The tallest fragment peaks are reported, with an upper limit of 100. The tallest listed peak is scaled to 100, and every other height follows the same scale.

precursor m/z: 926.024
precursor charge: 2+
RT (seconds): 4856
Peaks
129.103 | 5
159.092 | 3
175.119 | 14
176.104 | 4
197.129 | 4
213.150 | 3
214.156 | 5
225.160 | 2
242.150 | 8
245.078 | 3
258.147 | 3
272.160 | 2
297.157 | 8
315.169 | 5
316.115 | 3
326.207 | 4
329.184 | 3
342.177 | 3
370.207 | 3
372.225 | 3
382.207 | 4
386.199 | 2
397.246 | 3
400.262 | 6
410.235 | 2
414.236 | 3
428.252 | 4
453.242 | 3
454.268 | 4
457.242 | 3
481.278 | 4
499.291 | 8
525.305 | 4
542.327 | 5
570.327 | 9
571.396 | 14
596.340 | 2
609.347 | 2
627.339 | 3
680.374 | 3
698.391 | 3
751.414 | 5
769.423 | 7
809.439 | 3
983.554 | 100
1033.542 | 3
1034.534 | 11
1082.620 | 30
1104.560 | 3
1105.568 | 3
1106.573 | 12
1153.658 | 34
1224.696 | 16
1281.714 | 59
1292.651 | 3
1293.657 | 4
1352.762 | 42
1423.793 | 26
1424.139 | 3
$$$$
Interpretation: GVTGLAAGAAVPAEDIALVR
Probability correct: 75%
Close rivals: GVTGLAAGAAVPAEDLALVR (25%)
The sequence fits with Ile and with Leu.
Precursor neutral mass: 1850.033 Da
Interpreted peaks (first sequence):
m/z 175.119: y1
m/z 571.396: y5
m/z 983.554: y9
m/z 1082.620: y10
m/z 1153.658: y11
m/z 1224.696: y12
m/z 1281.714: y13
m/z 1352.762: y14
m/z 1423.793: y15
m/z 258.147: b3
m/z 315.169: b4
m/z 428.252: b5
m/z 499.291: b6
m/z 570.327: b7
m/z 627.339: b8
m/z 698.391: b9
m/z 769.423: b10
m/z 297.157: b4-H2O
m/z 410.235: b5-H2O
m/z 481.278: b6-H2O
m/z 609.347: b8-H2O
m/z 680.374: b9-H2O
m/z 751.414: b10-H2O
m/z 129.103: a2
m/z 542.327: a7
m/z 197.129: int. VP
m/z 242.150: int. GLA
m/z 245.078: int. ED
m/z 272.160: int. TGL
m/z 316.115: int. AED

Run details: The sample derives from Microbacterium sp. Recorded for this sample: strain: HG3. The protein sample was treated with trypsin for digestion. Spectrometer: Q Exactive HF.